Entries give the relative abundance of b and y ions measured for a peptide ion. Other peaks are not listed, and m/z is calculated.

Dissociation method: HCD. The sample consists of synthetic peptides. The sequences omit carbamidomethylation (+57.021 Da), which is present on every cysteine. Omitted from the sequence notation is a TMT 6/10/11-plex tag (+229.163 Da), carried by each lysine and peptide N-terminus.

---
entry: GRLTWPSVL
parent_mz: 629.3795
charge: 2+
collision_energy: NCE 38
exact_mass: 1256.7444
productMz: [132.102, 231.170, 287.192, 318.202, 329.216, 415.255, 422.256, 443.293, 470.782, 514.298, 556.377, 563.832, 601.334, 657.424, 843.504, 1027.589, 1126.657]
relInt: [7, 17, 1, 2, 9, 22, 20, 6, 26, 100, 2, 31, 4, 7, 10, 12, 1]
ion: ["y1", "y2", "b1", "y3", "b4(2+)", "y4", "b5(2+)", "b2", "b6(2+)", "b7(2+)", "b3", "b8(2+)", "y5", "b4", "b5", "b7", "b8"]

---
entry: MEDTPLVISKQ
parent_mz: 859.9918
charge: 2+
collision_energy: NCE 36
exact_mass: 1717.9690
productMz: [147.076, 361.211, 490.253, 504.334, 591.366, 605.280, 704.450, 706.328, 786.957, 803.381, 803.519, 916.465, 1013.656, 1015.533, 1114.703, 1128.617, 1229.730, 1358.773]
relInt: [2, 15, 18, 16, 40, 100, 33, 36, 10, 3, 12, 35, 31, 35, 23, 15, 6, 6]
ion: ["y1", "b1", "b2", "y2", "y3", "b3", "y4", "b4", "b10(2+)", "b5", "y5", "b6", "y7", "b7", "y8", "b8", "y9", "y10"]

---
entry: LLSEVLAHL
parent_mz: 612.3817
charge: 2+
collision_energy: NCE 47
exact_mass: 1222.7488
productMz: [269.161, 340.198, 343.254, 456.338, 543.370, 672.413, 771.481, 884.565, 955.603]
relInt: [56, 5, 59, 28, 28, 100, 36, 9, 1]
ion: ["y2", "y3", "b1", "b2", "b3", "b4", "b5", "b6", "b7"]

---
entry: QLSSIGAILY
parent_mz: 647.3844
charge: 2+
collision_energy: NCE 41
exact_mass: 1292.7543
productMz: [182.081, 295.165, 358.229, 408.249, 471.313, 558.345, 645.377, 758.461, 815.482, 886.520, 999.604]
relInt: [8, 8, 15, 3, 13, 15, 51, 16, 100, 73, 6]
ion: ["y1", "y2", "b1", "y3", "b2", "b3", "b4", "b5", "b6", "b7", "b8"]

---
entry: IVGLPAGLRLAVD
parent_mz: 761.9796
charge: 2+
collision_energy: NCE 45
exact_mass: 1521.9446
productMz: [233.113, 343.254, 417.234, 442.323, 499.344, 553.866, 573.336, 610.408, 612.428, 645.927, 686.420, 709.481, 743.441, 780.518, 814.478, 837.540, 911.531, 950.624, 1024.615, 1081.636, 1106.725, 1180.705]
relInt: [7, 100, 2, 37, 90, 15, 6, 4, 80, 4, 2, 1, 5, 12, 2, 21, 20, 5, 3, 12, 2, 15]
ion: ["y2", "b1", "y4", "b2", "b3", "b9(2+)", "y5", "b10(2+)", "b4", "b11(2+)", "y6", "b5", "y7", "b6", "y8", "b7", "y9", "b8", "y10", "y11", "b9", "y12"]

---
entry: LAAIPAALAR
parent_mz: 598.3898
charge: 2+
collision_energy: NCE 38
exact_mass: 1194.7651
productMz: [175.119, 246.156, 343.254, 359.240, 414.291, 430.277, 485.328, 501.314, 711.451, 766.502, 782.488, 837.540, 853.525, 950.624, 1021.661]
relInt: [82, 9, 74, 3, 50, 4, 100, 3, 17, 27, 29, 42, 81, 7, 9]
ion: ["y1", "y2", "b1", "y3", "b2", "y4", "b3", "y5", "y7", "b6", "y8", "b7", "y9", "b8", "b9"]